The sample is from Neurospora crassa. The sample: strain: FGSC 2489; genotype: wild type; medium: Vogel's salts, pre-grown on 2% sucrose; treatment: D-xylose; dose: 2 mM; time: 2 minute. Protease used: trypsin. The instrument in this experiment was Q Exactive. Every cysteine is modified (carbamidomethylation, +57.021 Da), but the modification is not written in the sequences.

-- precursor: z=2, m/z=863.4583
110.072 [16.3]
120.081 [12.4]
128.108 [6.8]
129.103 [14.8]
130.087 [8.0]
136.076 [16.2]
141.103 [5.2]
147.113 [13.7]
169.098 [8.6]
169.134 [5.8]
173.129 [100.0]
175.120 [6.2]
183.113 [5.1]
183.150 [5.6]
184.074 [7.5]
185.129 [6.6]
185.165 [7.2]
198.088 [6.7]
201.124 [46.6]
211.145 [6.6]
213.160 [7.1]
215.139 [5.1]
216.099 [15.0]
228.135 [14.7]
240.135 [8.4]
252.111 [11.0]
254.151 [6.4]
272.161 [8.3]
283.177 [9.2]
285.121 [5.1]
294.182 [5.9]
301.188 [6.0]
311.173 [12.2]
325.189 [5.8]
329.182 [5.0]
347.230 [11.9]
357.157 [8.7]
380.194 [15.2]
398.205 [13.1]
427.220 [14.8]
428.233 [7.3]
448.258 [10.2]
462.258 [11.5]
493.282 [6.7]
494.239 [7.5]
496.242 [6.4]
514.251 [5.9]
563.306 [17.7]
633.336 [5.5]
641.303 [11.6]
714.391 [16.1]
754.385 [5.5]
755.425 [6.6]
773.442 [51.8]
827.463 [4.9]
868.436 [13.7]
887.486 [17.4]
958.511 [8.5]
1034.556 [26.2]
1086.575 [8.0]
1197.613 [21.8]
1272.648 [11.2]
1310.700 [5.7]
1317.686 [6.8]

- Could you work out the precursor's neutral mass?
  (m/z − 1.00728) × 2 = 1724.902 Da.

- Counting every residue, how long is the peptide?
  16 residues.

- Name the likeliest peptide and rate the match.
  SIAGSLYFNPLTDSLK
Probability correct: 99%
Lower-ranked matches: -

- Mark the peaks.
  y1 147.11
y3 347.23
y4 462.26
y5 563.31
y7 773.44
y8 887.49
y9 1034.56
y10 1197.61
y11 1310.70
b2 201.12
b3 272.16
b4 329.18
y1-H2O 129.10
y1-NH3 130.09
y7-H2O 755.43
b2-H2O 183.11
b3-H2O 254.15
b4-H2O 311.17
b5-H2O 398.21
a2 173.13
a4 301.19
int(PL-CO) 183.15
int(IA) 185.13
int(AGS-H2O) 198.09
int(PL) 211.15
int(LT) 215.14
int(AGS) 216.10
int(NPL) 325.19
int(PLTD) 427.22
int(PLTDS) 514.25
immonium F 120.08
immonium Y 136.08

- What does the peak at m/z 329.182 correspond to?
  m/z 329.182: b4, the first 4 residues (SIAG), charge 1+.

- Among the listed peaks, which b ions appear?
  b2, b3 and b4.

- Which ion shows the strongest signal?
  The peak at m/z 173.129 is a2: the first 2 residues (SI), charge 1+, minus CO.